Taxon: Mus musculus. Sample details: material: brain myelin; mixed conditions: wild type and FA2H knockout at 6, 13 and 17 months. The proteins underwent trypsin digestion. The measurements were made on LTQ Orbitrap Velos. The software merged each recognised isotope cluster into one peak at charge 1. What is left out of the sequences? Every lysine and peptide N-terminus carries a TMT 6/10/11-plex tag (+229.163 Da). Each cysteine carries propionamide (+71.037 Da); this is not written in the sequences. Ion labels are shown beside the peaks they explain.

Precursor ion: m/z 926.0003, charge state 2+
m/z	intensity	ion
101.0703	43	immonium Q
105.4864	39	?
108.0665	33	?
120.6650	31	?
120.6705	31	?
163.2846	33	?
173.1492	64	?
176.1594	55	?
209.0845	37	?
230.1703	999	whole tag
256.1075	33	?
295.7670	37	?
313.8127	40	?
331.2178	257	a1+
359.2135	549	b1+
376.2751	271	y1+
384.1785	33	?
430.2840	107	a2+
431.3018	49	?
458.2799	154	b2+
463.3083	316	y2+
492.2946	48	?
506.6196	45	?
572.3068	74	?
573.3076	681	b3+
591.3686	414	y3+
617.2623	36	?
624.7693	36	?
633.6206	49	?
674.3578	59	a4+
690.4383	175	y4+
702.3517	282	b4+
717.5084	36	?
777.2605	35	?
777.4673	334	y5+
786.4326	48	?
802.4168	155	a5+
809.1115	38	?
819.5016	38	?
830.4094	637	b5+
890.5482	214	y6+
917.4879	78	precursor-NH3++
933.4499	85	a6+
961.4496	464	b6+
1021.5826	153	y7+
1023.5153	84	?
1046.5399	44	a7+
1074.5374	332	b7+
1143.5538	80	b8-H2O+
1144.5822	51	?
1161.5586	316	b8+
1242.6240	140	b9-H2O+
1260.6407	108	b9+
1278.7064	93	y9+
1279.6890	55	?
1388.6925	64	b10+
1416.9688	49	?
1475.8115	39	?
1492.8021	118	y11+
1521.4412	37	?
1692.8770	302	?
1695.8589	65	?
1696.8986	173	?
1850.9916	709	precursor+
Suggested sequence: EVDEQMLSVQSK 0.99
Modifications: only the fixed ones
Formula: C73[13C]8H137N17[15N]2O27S
Monoisotopic mass: 1849.9861 Da
Bonds covered: 11 of 11
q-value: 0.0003
Protein match: Tubulin beta-4A chain (Tubb4a, Q9D6F9)
Residues: 325-336
Organism: Mus musculus
Order not shown by the fragments: none